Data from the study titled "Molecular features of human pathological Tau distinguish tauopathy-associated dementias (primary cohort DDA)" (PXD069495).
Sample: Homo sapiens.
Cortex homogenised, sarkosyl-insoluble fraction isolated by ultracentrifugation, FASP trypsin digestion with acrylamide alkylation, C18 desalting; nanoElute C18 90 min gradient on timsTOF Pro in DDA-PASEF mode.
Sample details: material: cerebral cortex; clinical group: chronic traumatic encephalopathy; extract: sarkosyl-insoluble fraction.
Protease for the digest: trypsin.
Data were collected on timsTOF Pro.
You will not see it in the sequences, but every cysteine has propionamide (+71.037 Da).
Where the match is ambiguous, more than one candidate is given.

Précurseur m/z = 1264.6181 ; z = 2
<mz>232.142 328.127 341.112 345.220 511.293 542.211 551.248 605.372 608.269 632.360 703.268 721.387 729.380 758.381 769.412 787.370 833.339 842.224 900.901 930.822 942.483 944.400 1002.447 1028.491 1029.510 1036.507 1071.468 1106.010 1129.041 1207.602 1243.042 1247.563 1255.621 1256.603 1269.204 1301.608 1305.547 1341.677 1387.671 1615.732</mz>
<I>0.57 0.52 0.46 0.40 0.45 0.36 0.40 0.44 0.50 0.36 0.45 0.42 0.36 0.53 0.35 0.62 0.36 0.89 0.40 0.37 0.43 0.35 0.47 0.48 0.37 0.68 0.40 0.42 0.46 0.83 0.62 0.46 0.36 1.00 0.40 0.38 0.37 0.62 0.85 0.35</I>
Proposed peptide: DGVADVSIEDSVISLSGDHCIIGR
Assignment confidence: 90%
Other contenders: n/a
PTMs: only the fixed ones; Molecular formula: C105H174N30O40S; Monoisotopic mass: 2527.2224 Da; Error: -0.3 ppm; Intensity explained: 23%; Cleavages seen: 8 of 23; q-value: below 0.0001; Measured neutral mass: 2527.222 Da; Order taken from the database: D1-V3, A4-V12, I13-S14, S16-D18, C20-I21, G23-R24
Assigned peaks:
- y_2, 232.142
- y_3, 345.220
- y_5, 632.360
- y_6, 769.412
- y_9, 1028.491
- y_12, 1341.677
- y_21^2, 1129.041
- b_14, 1387.671
- p-18^2, 1255.621